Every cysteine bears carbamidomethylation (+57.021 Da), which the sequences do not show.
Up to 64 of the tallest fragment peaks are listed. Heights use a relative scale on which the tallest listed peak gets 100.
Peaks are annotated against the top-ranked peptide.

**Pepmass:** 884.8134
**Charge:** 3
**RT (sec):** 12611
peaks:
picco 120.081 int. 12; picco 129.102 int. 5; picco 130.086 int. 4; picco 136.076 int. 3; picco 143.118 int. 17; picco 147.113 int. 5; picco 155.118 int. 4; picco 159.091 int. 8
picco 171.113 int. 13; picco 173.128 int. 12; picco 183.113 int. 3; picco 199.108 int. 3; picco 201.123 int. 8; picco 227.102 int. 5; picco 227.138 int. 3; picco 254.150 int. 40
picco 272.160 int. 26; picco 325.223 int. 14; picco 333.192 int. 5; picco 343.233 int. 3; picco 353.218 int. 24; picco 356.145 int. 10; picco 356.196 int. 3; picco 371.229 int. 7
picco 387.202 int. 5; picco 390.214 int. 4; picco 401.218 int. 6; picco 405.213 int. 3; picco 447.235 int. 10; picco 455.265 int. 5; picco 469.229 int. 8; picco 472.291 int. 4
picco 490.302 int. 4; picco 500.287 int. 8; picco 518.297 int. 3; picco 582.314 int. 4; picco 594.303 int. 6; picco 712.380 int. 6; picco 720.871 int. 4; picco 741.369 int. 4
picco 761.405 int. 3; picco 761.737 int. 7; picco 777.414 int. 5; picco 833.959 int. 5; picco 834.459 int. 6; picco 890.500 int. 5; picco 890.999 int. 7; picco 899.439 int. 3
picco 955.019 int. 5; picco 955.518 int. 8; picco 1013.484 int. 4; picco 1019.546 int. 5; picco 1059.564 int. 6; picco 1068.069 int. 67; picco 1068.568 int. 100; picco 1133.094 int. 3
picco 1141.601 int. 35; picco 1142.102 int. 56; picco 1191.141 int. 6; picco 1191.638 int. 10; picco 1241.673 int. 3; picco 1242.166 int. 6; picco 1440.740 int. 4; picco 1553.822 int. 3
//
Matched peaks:
120.081 → immonium F
129.102 → a1
130.086 → y1-NH3
147.113 → y1
159.091 → immonium W
333.192 → y2
343.233 → a3
353.218 → b3-H2O
356.145 → int PEE
371.229 → b3
390.214 → y3
447.235 → y4
469.229 → int PEEL
490.302 → a4
500.287 → b4-H2O
518.297 → b4
582.314 → int PEELI
594.303 → y5
720.871 → y13^2+
741.369 → y6
761.405 → y20^3+
761.737 → y20^3+ 13C
777.414 → y14^2+
833.959 → y15^2+
834.459 → y15^2+ 13C
890.500 → y16^2+
890.999 → y16^2+ 13C
899.439 → y8
955.019 → y17^2+
955.518 → y17^2+ 13C
1013.484 → y9
1019.546 → y18^2+
1059.564 → y19-NH3^2+
1068.069 → y19^2+
1068.568 → y19^2+ 13C
1133.094 → y20-NH3^2+
1141.601 → y20^2+
1142.102 → y20^2+ 13C
1440.740 → y13
1553.822 → y14
Peptide: (carb)-LTIFPEELIIGRTINGTFFGGWK
Certainty: almost certain
Other candidates: none in contention
Monoisotopic mass: 2651.4112 Da; Source protein: All-trans-retinol dehydrogenase [NAD(+)] ADH4 (ADH4, P08319); Position in protein: 307-329; Precursor neutral mass: 2651.418 Da

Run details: Origin (species): Homo sapiens. Fragment ions were generated by HCD.